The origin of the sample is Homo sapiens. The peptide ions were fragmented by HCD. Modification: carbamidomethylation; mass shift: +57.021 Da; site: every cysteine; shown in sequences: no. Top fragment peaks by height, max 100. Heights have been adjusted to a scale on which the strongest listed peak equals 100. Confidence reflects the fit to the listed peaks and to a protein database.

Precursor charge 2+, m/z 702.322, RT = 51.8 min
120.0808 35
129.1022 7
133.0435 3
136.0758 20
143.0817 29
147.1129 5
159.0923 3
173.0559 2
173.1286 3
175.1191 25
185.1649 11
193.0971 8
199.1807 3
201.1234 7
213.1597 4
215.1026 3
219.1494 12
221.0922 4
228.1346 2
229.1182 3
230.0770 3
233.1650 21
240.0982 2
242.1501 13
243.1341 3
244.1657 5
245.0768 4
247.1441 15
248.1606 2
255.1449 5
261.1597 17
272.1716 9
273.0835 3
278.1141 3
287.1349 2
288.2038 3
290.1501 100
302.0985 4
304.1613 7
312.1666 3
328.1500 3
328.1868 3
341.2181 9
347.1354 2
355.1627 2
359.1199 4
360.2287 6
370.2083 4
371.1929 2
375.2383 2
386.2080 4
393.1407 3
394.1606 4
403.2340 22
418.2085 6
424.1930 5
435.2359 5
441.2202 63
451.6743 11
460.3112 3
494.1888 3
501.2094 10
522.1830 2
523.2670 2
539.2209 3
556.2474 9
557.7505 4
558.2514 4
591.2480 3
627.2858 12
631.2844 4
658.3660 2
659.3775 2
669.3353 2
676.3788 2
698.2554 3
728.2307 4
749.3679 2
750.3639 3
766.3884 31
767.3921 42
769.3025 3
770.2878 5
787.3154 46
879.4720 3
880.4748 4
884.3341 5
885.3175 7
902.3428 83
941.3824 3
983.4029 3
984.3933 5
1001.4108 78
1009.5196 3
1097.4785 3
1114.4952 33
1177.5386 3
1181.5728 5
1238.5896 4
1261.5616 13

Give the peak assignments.
175.1191 y1; 304.1613 y2; 441.2202 y3; 556.2474 y4; 627.2858 y5; 787.3154 y6; 394.1606 y6(2+); 902.3428 y7; 451.6743 y7(2+); 1001.4108 y8; 501.2094 y8(2+); 1114.4952 y9; 557.7505 y9(2+); 1261.5616 y10; 631.2844 y10(2+); 143.0817 b1; 290.1501 b2; 403.2340 b3; 287.1349 y2-NH3; 424.1930 y3-NH3; 539.2209 y4-NH3; 769.3025 y6-H2O; 770.2878 y6-NH3; 884.3341 y7-H2O; 885.3175 y7-NH3; 983.4029 y8-H2O; 984.3933 y8-NH3; 1097.4785 y9-NH3; 375.2383 a3; 185.1649 internal LV-CO; 213.1597 internal LV; 215.1026 internal VD; 233.1650 internal FL-CO; 261.1597 internal FL; 328.1868 internal LVD; 360.2287 internal FLV; 120.0808 imm(F); 133.0435 imm(C(cam)); 558.2514 y9(2+) 13C

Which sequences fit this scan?
[Carbamyl]-VFLVDCADHER [0.99]

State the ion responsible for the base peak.
At m/z 290.1501: b2, corresponding to the first 2 residues (VF), charge 1+.